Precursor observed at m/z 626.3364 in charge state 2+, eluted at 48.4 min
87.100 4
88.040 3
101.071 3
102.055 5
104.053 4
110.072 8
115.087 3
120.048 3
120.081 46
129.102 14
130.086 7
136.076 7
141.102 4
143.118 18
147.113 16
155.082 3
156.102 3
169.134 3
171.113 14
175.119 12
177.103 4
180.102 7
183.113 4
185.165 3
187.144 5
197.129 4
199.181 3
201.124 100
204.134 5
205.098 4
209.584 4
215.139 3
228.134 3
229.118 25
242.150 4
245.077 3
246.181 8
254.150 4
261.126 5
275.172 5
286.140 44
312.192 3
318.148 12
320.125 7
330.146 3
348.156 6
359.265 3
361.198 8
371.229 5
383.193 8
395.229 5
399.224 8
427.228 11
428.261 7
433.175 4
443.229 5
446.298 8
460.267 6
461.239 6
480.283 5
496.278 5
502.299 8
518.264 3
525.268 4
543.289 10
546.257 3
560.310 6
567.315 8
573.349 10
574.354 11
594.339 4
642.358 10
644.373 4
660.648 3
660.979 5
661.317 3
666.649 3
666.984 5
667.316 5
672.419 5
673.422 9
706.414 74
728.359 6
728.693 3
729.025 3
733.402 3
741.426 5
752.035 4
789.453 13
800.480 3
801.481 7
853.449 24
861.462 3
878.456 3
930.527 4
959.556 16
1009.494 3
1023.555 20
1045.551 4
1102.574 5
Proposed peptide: DIGLM[Oxidation]PYSIVK (confidence 99%)
Chemical formula: C57H94N12O17S
Calculated monoisotopic mass: 1250.6581 Da
Precursor mass error: +0.1 ppm
Cleavages seen: 8 of 10
Taxon: Cupriavidus necator
Precursor neutral mass: 1250.658 Da
Residues whose order the peaks leave open: D1-I2, P6-Y7
Explained peaks: 147.113 (y(1) +K), 246.181 (y(2) +V), 359.265 (y(3) +I), 446.298 (y(4) +S), 706.414 (y(6) +PY), 853.449 (y(7) +M[Oxidation]), 427.228 (y(7)²⁺), 1023.555 (y(9) +GL), 229.118 (b(2) +DI), 286.140 (b(3) +G), 399.224 (b(4) +L), 546.257 (b(5) +M[Oxidation]), 129.102 (y(1)-H2O), 130.086 (y(1)-NH3), 789.453 (y(7)-CH4SO), 395.229 (y(7)-CH4SO²⁺), 959.556 (y(9)-CH4SO), 560.310 (y(10)-NH3²⁺), 88.040 (a(1)), 201.124 (a(2)), 371.229 (a(4)), 518.264 (a(5)), 594.339 (p-CH4SO²⁺), 143.118 (int. IG-CO), 171.113 (int. IG), 261.126 (int. LM[Oxidation]), 318.148 (int. GLM[Oxidation]), 330.146 (int. PYS-H2O), 348.156 (int. PYS), 461.239 (int. PYSI), 104.053 (imm(M)), 136.076 (imm(Y))
Likely co-fragmented peptide: FGDEQVLVWR (2+), giving 175.119 (y(1)), 205.098 (b(2)), 320.125 (b(3)), 361.198 (y(2)), 460.267 (y(3)), 573.349 (y(4)), 672.419 (y(5)), 800.480 (y(6))

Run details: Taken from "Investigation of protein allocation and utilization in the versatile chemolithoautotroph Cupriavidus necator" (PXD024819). The sample analysed here came from Cupriavidus necator H16. Sample conditions: strain: H16 (DSM 428); genome: GCA_000009285.2; material: whole cells; setting: chemostat steady state; medium: minimal medium, ammonium limitation (fructose carbon source); dilution rate: 0.20 per hour. Proteins were proteolysed with trypsin. Acquisition: HCD on Q Exactive HF.